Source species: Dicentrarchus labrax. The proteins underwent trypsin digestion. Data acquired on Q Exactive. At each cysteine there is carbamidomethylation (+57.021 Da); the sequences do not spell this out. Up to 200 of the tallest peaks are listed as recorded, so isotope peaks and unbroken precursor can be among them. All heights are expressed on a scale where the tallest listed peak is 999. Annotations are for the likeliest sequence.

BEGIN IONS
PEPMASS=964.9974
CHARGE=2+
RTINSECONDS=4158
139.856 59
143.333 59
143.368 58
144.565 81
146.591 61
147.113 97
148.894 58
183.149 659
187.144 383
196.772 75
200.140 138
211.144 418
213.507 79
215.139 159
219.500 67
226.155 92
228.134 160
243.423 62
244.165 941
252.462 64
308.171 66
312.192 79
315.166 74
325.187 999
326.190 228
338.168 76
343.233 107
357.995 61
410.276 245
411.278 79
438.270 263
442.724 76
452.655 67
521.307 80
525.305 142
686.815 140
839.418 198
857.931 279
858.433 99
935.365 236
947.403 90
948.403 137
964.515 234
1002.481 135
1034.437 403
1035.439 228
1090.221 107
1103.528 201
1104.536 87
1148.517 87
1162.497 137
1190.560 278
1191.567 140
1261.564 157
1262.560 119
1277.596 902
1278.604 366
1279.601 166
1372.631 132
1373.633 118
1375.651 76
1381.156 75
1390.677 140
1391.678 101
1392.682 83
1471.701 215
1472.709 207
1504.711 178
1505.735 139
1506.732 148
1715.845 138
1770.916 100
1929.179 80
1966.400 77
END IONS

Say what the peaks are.
| m/z | ion |
|---|---|
| 147.11 | y1 |
| 244.17 | y2 |
| 343.23 | y3 |
| 839.42 | y8 |
| 1002.48 | y9 |
| 1103.53 | y10 |
| 1190.56 | y11 |
| 1277.60 | y12 |
| 1390.68 | y13 |
| 1504.71 | y14 |
| 857.93 | y16 2+ |
| 215.14 | b2 |
| 312.19 | b3 |
| 226.16 | y2-H2O |
| 521.31 | b5-H2O |
| 187.14 | a2 |
| 308.17 | int(HAV) |
| 315.17 | int(NIS) |
| 325.19 | int(PIN) |
| 438.27 | int(LPIN) |
| 525.31 | int(PINIS) |
| 326.19 | int(PIN) iso1 |
| 858.43 | y16 2+ iso1 |
| 1104.54 | y10 iso1 |
| 1191.57 | y11 iso1 |
| 1278.60 | y12 iso1 |
| 1279.60 | y12 iso2 |
| 1391.68 | y13 iso1 |
| 1392.68 | y13 iso2 |

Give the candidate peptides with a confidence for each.
TLPINISSTYCGAHAVPK 99%